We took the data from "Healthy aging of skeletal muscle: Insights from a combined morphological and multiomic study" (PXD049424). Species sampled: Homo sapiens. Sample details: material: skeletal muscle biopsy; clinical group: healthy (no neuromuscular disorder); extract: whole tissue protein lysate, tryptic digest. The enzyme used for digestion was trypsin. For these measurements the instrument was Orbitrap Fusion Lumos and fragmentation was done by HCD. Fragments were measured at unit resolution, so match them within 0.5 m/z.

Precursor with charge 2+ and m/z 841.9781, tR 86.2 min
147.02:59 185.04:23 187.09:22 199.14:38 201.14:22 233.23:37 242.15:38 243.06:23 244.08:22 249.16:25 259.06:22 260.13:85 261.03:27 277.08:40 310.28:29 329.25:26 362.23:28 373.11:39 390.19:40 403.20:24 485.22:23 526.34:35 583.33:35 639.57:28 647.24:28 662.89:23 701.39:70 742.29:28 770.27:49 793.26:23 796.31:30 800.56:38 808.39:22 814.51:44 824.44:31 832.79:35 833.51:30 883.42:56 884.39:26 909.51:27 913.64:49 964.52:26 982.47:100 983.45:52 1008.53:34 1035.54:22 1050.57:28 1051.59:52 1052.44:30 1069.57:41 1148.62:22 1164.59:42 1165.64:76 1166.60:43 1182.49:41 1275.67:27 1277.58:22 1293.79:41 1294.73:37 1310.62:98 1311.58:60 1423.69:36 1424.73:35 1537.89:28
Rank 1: (fo)-TFIQDHLVSLQILK [good]
Modified residues: formylation on the N-terminus
Chemical formula: C78H127N19O22
Intensity explained: 67%
Cleavages seen: 12 of 13
Source protein: Titin (TTN, Q8WZ42)
Protein positions: 5368-5381
Species: Homo sapiens
Observed mass: 1681.942 Da
Order taken from the database: T1-F2
Peak labels: y1+ at 147.02, y2-H2O+ at 242.15, a2+ at 249.16, b2-H2O+ at 259.06, y2+ at 260.13, b2+ at 277.08, a3+ at 362.23, y3+ at 373.11, b3+ at 390.19, y9++ or b9-H2O++ at 526.34, y10++ at 583.33, y6+ at 701.39, a6+ at 742.29, b6+ at 770.27, y7+ at 800.56, precursor-H2O++ at 832.79, b7+ at 883.42, b7+ iso1 at 884.39, y8+ at 913.64, b8-H2O+ at 964.52, b8+ at 982.47, b8+ iso1 at 983.45, y9+ at 1050.57, b9+ at 1069.57, y10-NH3+ at 1148.62, b10-H2O+ at 1164.59, y10+ at 1165.64, y10+ iso1 at 1166.60, b10+ at 1182.49, y11-H2O+ at 1275.67, y11+ at 1293.79, y11+ iso1 at 1294.73, b11+ at 1310.62, b11+ iso1 at 1311.58, b12+ at 1423.69, b12+ iso1 at 1424.73